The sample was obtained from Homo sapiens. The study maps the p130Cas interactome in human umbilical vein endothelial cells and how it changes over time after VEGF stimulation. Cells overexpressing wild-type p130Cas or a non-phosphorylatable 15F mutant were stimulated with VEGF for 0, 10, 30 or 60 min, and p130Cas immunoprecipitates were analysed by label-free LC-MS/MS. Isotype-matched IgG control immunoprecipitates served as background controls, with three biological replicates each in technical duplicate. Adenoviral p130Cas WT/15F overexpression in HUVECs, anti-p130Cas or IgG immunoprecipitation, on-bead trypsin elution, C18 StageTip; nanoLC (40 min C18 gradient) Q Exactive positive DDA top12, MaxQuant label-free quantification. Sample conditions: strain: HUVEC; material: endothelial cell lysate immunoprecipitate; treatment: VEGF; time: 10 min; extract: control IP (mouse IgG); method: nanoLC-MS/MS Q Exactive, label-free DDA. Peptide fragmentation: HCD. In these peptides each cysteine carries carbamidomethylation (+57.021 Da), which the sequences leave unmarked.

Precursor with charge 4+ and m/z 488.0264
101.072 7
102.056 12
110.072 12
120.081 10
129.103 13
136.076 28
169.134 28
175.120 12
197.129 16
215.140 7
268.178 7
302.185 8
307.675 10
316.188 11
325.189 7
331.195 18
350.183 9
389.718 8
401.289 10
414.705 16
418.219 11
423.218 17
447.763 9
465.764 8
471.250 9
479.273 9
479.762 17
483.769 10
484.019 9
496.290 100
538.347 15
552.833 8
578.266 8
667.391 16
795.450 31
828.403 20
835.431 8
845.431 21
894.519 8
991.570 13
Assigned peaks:
175.120,y1
401.289,y3
538.347,y4
667.391,y5
795.450,y6
894.519,y7
447.763,y7++
991.570,y8
331.195,y8+++
552.833,y9++
845.431,b7
423.218,b7++
479.762,b8++
471.250,b12+++
389.718,y6-NH3++
268.178,b2-NH3
479.273,b4-NH3
350.183,b6-NH3++
828.403,b7-NH3
414.705,b7-NH3++
483.769,parent-NH3++++
169.134,internal PV-CO
197.129,internal PV
325.189,internal PVQ
101.072,Imm-Q
102.056,Imm-E
110.072,Imm-H
136.076,Imm-Y
484.019,parent-NH3++++ iso1
Possible sequences:
  KRPNYGEIPVQEHLLR, very strong, 99%
PTMs: none | Molecular formula: C87H141N27O24 | Precursor mass error: +6.3 ppm | Share of listed intensity explained: 67% | Order not fixed by the main ion series: K1-E7